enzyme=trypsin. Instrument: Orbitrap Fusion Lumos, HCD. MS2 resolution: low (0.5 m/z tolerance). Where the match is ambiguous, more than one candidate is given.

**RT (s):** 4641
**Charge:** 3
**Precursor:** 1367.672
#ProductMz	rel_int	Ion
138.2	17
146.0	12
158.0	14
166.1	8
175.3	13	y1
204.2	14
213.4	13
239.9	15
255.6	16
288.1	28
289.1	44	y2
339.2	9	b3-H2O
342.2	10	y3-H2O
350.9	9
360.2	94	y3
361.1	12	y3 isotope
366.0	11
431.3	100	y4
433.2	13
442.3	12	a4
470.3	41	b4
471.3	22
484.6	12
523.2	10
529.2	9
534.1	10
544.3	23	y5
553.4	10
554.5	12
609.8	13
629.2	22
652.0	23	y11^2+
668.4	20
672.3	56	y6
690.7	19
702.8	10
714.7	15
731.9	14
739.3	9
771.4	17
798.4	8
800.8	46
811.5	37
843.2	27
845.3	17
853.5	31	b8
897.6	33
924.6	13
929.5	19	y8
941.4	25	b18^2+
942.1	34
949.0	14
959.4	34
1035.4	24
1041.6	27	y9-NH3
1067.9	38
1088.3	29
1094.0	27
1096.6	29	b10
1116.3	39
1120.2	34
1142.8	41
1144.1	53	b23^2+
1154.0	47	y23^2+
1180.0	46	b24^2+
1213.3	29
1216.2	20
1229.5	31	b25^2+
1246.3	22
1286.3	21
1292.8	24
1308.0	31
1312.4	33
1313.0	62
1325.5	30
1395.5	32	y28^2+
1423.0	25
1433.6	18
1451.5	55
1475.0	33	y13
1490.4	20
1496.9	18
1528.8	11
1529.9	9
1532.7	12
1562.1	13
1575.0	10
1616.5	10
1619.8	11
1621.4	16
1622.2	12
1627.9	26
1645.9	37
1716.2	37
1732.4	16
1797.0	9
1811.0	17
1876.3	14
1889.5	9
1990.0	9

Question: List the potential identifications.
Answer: RLSLPNTAWGSQSPEVASYGGGAAVGLATEDEEQQLAANR
Est. probability: 99%